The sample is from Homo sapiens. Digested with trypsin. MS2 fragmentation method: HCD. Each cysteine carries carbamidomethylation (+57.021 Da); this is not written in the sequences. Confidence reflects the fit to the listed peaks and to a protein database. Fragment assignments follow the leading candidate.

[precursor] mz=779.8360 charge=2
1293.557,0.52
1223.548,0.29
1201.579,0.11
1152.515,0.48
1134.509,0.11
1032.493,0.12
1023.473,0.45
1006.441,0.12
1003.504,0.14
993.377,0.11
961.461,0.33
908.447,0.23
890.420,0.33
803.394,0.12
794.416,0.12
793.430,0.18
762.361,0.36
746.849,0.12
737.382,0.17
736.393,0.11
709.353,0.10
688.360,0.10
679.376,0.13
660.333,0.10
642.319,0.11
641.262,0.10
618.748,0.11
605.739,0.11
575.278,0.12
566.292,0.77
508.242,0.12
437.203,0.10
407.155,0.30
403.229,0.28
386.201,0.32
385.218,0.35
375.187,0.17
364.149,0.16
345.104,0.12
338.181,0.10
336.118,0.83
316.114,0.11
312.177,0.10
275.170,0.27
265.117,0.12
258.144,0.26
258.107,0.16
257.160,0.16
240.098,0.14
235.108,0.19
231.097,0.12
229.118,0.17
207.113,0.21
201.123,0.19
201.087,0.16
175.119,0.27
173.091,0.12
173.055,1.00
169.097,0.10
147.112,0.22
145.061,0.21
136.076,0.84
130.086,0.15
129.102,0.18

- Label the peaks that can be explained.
  173.055,b1
136.076,immonium Y
336.118,b2
566.292,y4
1152.515,y9
1023.473,y8
385.218,y3-H2O
386.201,y3-NH3
407.155,b3
1223.548,y10
403.229,y3
275.170,y2
258.144,y2-NH3
908.447,y7
147.112,y1
207.113,internal-YA-CO
145.061,a1
235.108,internal-YA
129.102,y1-H2O
201.087,internal-AE
364.149,internal-YAE
257.160,y2-H2O
130.086,y1-NH3
679.376,y5
345.104,internal-DDN
173.091,internal-AE-CO
1006.441,y8-NH3
316.114,internal-AED
1134.509,y9-H2O
993.377,b8

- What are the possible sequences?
  * [Carbamyl]-EYAEDDNIYQQK, probability 99%